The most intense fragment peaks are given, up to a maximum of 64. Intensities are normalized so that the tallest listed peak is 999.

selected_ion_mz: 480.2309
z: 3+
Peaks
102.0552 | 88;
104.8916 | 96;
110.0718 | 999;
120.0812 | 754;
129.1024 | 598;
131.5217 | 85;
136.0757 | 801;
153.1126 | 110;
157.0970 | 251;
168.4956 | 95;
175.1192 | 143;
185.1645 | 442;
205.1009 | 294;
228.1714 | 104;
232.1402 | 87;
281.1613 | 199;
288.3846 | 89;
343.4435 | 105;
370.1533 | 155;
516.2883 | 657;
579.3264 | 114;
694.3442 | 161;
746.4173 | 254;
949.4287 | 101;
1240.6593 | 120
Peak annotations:
579.3264: y4
694.3442: y5 +D
370.1533: b3 +TMH
129.1024: y1-H2O
281.1613: y4-H2O++
205.1009: a2
102.0552: immonium E
110.0718: immonium H
120.0812: immonium F
Proposed peptide: TMHFDIDEFRK (0.90)
PTMs: none; Chemical formula: C64H95N17O19S; Precursor error: -0.1 ppm; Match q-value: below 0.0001; Order not shown by the fragments: T1-H3, F4-I6, E8-K11

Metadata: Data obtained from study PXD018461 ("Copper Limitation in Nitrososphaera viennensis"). The sample under study is from Nitrososphaera viennensis EN76. Conditions of this sample: strain: EN76; material: cells; treatment: copper limitation (TETA chelator); time: 13 days; extract: TRIzol protein extract. Proteins were digested with trypsin. What were the spectra measured on? Q Exactive Plus. Peaks come from MaxQuant's processed lists, in which most multiply charged fragments are given as 1+.